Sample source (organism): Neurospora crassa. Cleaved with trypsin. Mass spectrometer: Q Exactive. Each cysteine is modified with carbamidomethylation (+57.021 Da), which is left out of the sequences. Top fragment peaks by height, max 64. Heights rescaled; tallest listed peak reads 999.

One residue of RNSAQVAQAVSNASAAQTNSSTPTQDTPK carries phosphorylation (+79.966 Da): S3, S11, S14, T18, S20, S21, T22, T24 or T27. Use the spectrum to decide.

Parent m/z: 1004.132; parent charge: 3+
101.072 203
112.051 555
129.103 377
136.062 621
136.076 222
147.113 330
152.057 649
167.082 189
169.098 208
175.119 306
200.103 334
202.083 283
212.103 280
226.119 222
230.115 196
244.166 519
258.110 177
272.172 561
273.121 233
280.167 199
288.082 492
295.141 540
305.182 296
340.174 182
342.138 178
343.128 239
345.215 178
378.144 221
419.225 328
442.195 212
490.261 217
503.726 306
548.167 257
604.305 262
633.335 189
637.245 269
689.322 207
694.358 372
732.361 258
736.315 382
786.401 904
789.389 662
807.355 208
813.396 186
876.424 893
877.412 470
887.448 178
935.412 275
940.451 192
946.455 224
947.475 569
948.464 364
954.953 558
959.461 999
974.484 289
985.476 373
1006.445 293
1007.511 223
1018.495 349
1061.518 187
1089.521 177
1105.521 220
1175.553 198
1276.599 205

RNS(+79.97)AQVAQAVSNASAAQTNSSTPTQDTPK, modified at S3. Putting the modification on S3 matches b9++ at 503.726, b6 at 736.315 and b9 at 1006.445; putting it on S11 does not. Putting the modification on S3 matches b9++ at 503.726, b6 at 736.315 and b9 at 1006.445; putting it on S14 does not. The modification must be on S3, not on T18, to fit b9++ at 503.726, b6 at 736.315 and b9 at 1006.445.

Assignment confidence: very high
Fragment ions: 101.072 Q immonium | 129.103 y1-H2O | 147.113 y1 | 212.103 ASA-H2O internal | 230.115 ASA internal | 244.166 y2 | 273.121 SNA internal | 340.174 b3-H3PO4 | 345.215 y3 | 419.225 b8-H3PO4++ | 442.195 PTQD internal | 503.726 b9++ | 637.245 b5 | 689.322 b13++ | 736.315 b6 | 786.401 y7 | 807.355 b7 | 887.448 y8 | 935.412 b8 | 974.484 y9 | 1006.445 b9 | 1061.518 y10 | 1105.521 b10 | 1175.553 y11 | 1276.599 y12